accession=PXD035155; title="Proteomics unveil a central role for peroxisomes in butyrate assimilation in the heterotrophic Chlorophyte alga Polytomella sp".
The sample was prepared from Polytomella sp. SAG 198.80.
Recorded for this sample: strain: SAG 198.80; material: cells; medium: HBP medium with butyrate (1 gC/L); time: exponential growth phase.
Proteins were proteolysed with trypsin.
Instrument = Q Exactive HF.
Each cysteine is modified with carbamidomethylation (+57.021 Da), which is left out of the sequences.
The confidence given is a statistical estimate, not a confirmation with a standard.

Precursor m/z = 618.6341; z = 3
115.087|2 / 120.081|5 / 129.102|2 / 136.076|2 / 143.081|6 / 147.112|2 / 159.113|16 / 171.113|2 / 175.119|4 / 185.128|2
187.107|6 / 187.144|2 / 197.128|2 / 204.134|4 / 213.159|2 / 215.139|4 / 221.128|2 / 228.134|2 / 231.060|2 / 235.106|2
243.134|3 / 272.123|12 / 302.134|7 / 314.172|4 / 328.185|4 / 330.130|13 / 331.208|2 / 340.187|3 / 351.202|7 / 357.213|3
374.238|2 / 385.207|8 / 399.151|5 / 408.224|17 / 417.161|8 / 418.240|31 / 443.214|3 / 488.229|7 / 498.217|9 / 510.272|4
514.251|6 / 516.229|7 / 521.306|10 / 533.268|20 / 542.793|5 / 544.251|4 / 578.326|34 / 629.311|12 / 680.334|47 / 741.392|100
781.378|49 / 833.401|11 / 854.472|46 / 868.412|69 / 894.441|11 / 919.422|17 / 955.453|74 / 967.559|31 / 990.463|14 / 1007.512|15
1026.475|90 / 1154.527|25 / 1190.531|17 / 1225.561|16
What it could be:
  SVDDVIAQASSTFDSGVR (0.99)
Modifications: none
Calculated mass: 1852.8803 Da
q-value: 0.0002
From protein: Uncharacterized protein (PPAR00522_LOCUS16029, A0A6U0XHU4)
Measured neutral mass: 1852.880 Da
Identified fragments:
115.087|2 <unassigned> / 120.081|5 <immonium F> / 129.102|2 <unassigned> / 136.076|2 <unassigned> / 143.081|6 <unassigned> / 147.112|2 <unassigned> / 159.113|16 <a(2)> / 171.113|2 <unassigned> / 175.119|4 <y(1)> / 185.128|2 <int. IA>
187.107|6 <b(2)> / 187.144|2 <unassigned> / 197.128|2 <unassigned> / 204.134|4 <unassigned> / 213.159|2 <int. VI> / 215.139|4 <unassigned> / 221.128|2 <unassigned> / 228.134|2 <unassigned> / 231.060|2 <int. DD> / 235.106|2 <unassigned>
243.134|3 <unassigned> / 272.123|12 <unassigned> / 302.134|7 <b(3)> / 314.172|4 <unassigned> / 328.185|4 <int. DVI> / 330.130|13 <int. VDD> / 331.208|2 <y(3)> / 340.187|3 <unassigned> / 351.202|7 <unassigned> / 357.213|3 <unassigned>
374.238|2 <unassigned> / 385.207|8 <unassigned> / 399.151|5 <b(4)-H2O> / 408.224|17 <unassigned> / 417.161|8 <b(4)> / 418.240|31 <y(4)> / 443.214|3 <int. DDVI> / 488.229|7 <unassigned> / 498.217|9 <b(5)-H2O> / 510.272|4 <unassigned>
514.251|6 <unassigned> / 516.229|7 <b(5)> / 521.306|10 <unassigned> / 533.268|20 <y(5)> / 542.793|5 <unassigned> / 544.251|4 <unassigned> / 578.326|34 <unassigned> / 629.311|12 <b(6)> / 680.334|47 <y(6)> / 741.392|100 <unassigned>
781.378|49 <y(7)> / 833.401|11 <unassigned> / 854.472|46 <unassigned> / 868.412|69 <y(8)> / 894.441|11 <unassigned> / 919.422|17 <unassigned> / 955.453|74 <y(9)> / 967.559|31 <unassigned> / 990.463|14 <unassigned> / 1007.512|15 <unassigned>
1026.475|90 <y(10)> / 1154.527|25 <y(11)> / 1190.531|17 <unassigned> / 1225.561|16 <unassigned>